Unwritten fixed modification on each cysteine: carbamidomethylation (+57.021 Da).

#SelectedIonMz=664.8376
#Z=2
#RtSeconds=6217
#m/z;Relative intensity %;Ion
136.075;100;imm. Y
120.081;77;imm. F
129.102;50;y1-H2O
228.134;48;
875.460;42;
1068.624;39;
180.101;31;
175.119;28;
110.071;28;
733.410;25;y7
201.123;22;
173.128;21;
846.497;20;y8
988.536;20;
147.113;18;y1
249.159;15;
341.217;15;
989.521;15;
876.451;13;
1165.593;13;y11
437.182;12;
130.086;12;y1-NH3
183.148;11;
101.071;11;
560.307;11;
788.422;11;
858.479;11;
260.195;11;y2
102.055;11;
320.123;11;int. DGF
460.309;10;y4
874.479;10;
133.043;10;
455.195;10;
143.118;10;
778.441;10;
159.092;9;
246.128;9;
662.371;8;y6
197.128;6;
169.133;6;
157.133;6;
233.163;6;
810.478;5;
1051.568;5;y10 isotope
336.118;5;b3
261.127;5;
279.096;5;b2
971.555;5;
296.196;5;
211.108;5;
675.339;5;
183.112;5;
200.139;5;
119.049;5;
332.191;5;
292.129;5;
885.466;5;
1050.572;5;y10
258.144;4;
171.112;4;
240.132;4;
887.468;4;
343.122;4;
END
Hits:
- YDGFLASDSIIK: 0.99
Chemical formula: C61H93N13O20
Theoretical neutral mass: 1327.6660 Da
Mass error: -4.0 ppm
Share of listed intensity explained: 39%
Source protein: RP-L10Ae (MEDL_15486, A0A8S3R1D1)
Taxon: Mytilus edulis
Residues the ladder does not order: S7-D8, S9-I10

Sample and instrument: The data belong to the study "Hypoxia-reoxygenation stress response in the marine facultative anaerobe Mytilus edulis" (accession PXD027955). Source organism: Mytilus edulis. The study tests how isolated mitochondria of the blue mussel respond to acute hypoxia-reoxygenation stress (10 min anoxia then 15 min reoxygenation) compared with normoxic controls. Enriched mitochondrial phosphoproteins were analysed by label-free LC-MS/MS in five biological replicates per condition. The sample: material: digestive gland mitochondria; extract: phosphoprotein enrichment; treatment: normoxic control. The proteins had been digested by trypsin. The measurements were made on Q Exactive.